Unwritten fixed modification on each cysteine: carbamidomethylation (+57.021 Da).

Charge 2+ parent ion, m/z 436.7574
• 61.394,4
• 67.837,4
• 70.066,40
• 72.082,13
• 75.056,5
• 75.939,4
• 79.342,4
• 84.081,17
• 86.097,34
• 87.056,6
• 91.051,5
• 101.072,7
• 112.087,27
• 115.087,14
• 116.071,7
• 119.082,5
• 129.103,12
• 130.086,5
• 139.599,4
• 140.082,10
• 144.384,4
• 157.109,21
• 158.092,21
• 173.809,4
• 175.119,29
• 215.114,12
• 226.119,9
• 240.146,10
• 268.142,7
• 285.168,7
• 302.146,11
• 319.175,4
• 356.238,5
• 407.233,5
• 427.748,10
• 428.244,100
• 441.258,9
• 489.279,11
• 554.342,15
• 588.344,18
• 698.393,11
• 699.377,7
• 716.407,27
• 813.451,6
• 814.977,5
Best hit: RQVGLSGR, very strong
PTMs: none
Molecular formula: C35H65N15O11
Monoisotopic mass: 871.4988 Da
Precursor mass error: +1.7 ppm
Intensity explained: 68%
Precursor neutral mass: 871.500 Da
Peaks accounted for:
ion	m/z
immonium V	72.082
immonium L/I	86.097
immonium Q	101.072
immonium R-17	112.087
y1-18	157.109
y1-17	158.092
y1	175.119
y2-17	215.114
b2-17	268.142
b2	285.168
y3-17	302.146
y3	319.175
a3	356.238
parent-18^2	427.748
parent-17^2	428.244
b4	441.258
y5	489.279
b5	554.342
y6	588.344
b7	698.393
y7-17	699.377
y7	716.407

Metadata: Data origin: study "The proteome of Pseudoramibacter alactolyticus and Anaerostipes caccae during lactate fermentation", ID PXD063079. Species listed for the study: Anaerostipes caccae and Pseudoramibacter alactolyticus. Sample conditions: material: cells; time: mid-exponential phase. The peptides come from proteins digested with trypsin. Fragment spectra were generated by HCD and measured on Q Exactive.